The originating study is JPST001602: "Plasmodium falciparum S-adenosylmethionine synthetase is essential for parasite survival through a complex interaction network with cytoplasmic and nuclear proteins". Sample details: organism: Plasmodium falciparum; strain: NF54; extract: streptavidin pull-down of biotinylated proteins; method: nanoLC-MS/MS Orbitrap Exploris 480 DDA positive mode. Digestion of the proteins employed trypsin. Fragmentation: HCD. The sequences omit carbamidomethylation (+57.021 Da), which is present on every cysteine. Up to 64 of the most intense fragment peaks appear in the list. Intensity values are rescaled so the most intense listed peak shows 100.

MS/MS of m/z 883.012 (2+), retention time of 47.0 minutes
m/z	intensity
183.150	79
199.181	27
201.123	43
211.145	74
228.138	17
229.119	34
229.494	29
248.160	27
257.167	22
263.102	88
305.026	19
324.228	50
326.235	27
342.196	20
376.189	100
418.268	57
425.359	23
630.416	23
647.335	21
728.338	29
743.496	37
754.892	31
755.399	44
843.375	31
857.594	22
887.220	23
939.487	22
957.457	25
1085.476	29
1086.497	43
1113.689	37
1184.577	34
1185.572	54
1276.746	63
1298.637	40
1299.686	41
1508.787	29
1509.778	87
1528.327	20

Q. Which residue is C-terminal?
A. It is lysine (K).

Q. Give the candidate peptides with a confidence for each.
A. FDLLYEQIILVGITK
Reliability: almost certain

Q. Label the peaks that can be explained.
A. {"376.189": "b3+", "263.102": "b2+", "1276.746": "y11+", "418.268": "y4+", "743.496": "y7+", "1113.689": "y10+", "248.160": "y2+", "630.416": "y6+"}

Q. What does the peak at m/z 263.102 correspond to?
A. m/z 263.102 corresponds to b2+, i.e. the first 2 residues (FD), charge 1+.

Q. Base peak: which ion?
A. The identity of the m/z 376.189 peak is b3+: the first 3 residues (FDL), charge 1+.